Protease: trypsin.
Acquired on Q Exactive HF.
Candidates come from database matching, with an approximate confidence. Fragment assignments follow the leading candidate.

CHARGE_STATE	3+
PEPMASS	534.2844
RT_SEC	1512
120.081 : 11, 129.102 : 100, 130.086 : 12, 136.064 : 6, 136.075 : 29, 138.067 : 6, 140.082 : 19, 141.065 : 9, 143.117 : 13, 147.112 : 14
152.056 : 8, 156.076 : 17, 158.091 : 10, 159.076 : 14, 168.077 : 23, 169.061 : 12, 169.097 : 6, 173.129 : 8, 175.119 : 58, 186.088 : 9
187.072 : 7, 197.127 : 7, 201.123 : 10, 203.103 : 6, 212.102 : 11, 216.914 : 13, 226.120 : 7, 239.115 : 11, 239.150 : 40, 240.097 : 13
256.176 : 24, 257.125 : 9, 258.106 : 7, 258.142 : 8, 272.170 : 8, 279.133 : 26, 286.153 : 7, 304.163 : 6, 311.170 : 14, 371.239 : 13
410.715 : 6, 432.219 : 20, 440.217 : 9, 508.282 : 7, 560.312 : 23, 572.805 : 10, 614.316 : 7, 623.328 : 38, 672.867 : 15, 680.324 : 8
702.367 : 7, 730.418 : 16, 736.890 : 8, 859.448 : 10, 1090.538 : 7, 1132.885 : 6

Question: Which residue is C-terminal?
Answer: It is arginine (R).

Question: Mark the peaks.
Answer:
- 175.12: y(1) +R
- 304.16: y(2) +E
- 432.22: y(3) +Q
- 560.31: y(4) +K
- 730.42: y(6) +GL
- 859.45: y(7) +E
- 508.28: y(8)^2+ +R
- 572.81: y(9)^2+ +E
- 623.33: y(10)^2+ +T
- 672.87: y(11)^2+ +V
- 736.89: y(13)^2+ +GA
- 186.09: b(2) +QG
- 257.13: b(3) +A
- 286.15: y(2)-H2O
- 614.32: y(10)-H2O^2+
- 168.08: b(2)-H2O
- 169.06: b(2)-NH3
- 239.12: b(3)-H2O
- 240.10: b(3)-NH3
- 440.22: b(5)-NH3
- 158.09: a(2)

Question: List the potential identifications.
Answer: QGAVTEREGLKQER - near certain, 99%

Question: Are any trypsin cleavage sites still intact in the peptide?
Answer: The missed-cleavage count is 2, with no cut after R7 and K11.

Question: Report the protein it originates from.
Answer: Uncharacterized protein (ALT_7915, A0AAN5YU92, Aspergillus lentulus), residues 103 to 116 (not unique: other genes encoding it, 1).

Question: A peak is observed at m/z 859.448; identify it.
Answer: That peak, m/z 859.448, is y(7): the last 7 residues (EGLKQER), charge 1+.

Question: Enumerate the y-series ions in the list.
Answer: y1, y2, y3, y4, y6, y7, y8, y9, y10, y11 and y13.